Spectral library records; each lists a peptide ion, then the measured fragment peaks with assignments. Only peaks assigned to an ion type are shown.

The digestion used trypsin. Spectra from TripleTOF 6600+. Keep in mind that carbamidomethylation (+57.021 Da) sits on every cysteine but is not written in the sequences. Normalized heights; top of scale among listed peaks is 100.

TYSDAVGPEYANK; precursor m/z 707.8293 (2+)
147.114   10 (y1)
237.124   100 (a2)
637.280   25 (b6)
778.371   88 (y7)
877.428   38 (y8)
948.479   25 (y9)
1063.494   25 (y10)
1150.545   50 (y11)
1154.491   10 (b11)
1313.622   10 (y12)
How sure: 0.99

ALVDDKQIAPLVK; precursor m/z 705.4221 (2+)
157.134   8 (a2)
185.130   8 (b2)
246.178   5 (y2)
456.319   11 (y4)
514.241   5 (b5)
527.357   5 (y5)
563.823   12 (y10 2+)
640.432   4 (y6)
642.340   4 (b6)
770.404   8 (b7)
883.485   7 (b8)
954.527   15 (b9)
1011.610   4 (y9)
1126.662   4 (y10)
1164.668   8 (b11)
1409.838   100 (parent)
How sure: 0.99